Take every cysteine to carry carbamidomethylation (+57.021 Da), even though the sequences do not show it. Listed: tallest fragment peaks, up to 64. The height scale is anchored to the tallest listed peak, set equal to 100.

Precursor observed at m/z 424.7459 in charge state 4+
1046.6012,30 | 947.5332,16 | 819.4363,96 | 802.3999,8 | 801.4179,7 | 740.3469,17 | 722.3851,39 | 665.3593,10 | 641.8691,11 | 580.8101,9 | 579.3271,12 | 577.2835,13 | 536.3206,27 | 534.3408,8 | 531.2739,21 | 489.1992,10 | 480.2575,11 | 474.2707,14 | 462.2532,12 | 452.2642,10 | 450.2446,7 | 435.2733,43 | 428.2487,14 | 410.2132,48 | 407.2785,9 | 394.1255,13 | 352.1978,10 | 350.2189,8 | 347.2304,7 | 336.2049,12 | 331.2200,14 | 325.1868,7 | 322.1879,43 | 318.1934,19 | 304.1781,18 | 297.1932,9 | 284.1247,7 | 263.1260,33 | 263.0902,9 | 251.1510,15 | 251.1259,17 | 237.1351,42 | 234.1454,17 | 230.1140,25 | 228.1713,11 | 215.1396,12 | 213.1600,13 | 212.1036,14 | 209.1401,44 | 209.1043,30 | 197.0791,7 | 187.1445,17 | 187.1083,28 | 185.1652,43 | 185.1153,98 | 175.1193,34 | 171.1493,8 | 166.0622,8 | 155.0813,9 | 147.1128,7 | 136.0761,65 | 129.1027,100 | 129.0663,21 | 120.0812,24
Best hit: AGATIHVVKPGETLFR
Confidence: 0.98
Next best: none
Calculated monoisotopic mass: 1694.9468 Da
Bonds covered: 11 of 15
Observed mass: 1694.954 Da
Order taken from the database: A1-G2, A3-I5, H6-V7
Annotated peaks: y1 (175.1193) | y2 (322.1879) | y3 (435.2733) | y4 (536.3206) | y5 (665.3593) | y6 (722.3851) | y7 (819.4363) | y8 (947.5332) | y8^2 (474.2707) | y9 (1046.6012) | y11^2 (641.8691) | y11^3 (428.2487) | b2 (129.0663) | y2-H2O (304.1781) | internal GAT-H2O (212.1036) | internal GAT (230.1140) | internal PGE (284.1247) | internal HVV (336.2049) | internal IHV (350.2189) | internal TIH (352.1978) | immonium F (120.0812)

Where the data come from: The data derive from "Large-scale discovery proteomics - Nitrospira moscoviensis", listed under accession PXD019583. Taxonomy: Nitrospira moscoviensis. Conditions of this sample: strain: M-1; genome: NZ_CP011801.1; material: cells; medium: NOB mineral salts medium with nitrite; setting: membrane bioreactor, steady state; extract: membrane protein fraction (DDM solubilised). Proteolysis was carried out with trypsin. The peptides were measured on Q Exactive.